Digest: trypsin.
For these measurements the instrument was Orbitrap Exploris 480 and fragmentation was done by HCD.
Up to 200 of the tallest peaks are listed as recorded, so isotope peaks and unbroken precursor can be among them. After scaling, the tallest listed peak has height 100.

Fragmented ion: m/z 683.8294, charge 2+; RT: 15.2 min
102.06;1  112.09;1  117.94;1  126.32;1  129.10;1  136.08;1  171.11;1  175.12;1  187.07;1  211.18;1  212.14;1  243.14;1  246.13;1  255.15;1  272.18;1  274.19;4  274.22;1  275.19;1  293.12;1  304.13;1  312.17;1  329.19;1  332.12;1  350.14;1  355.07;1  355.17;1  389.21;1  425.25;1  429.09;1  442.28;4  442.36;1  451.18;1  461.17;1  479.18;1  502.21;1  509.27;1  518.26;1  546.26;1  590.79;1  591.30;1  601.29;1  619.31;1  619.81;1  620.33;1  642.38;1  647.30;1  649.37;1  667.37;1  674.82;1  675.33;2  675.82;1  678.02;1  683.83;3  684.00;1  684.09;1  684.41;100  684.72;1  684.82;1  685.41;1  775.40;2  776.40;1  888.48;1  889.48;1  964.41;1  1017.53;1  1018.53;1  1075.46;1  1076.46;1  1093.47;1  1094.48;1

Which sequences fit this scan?
EGYEIKEEDVR
Posterior probability: 0.99

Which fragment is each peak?
a1 (102.06) | imm(R-NH3) (112.09) | imm(Y) (136.08) | y1 (175.12) | b2 (187.07) | int(EI) (243.14) | y2 (274.19) | y2+i (275.19) | int(YE) (293.12) | b3-H2O (332.12) | b3 (350.14) | y3 (389.21) | a4 (451.18) | b4-H2O (461.17) | b4 (479.18) | int(KEED) (502.21) | y8²⁺ (509.27) | y4 (518.26) | y9²⁺ (590.79) | y10²⁺ (619.31) | y10²⁺+i (619.81) | y5 (647.30) | precursor-H2O²⁺ (674.82) | precursor-NH3²⁺ (675.33) | precursor-NH3²⁺+i (675.82) | precursor²⁺ (683.83) | y6 (775.40) | y6+i (776.40) | y7 (888.48) | y7+i (889.48) | y8 (1017.53) | y8+i (1018.53) | b9-H2O (1075.46) | b9-H2O+i (1076.46) | b9 (1093.47)

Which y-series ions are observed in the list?
y1, y2, y3, y4, y5, y6, y7, y8, y9 and y10.

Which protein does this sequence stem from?
Acyl-CoA synthetases (AMP-forming)/AMP-acid ligases II related protein (MMP0566, Q6LZQ8, Methanococcus maripaludis), residues 489 to 499.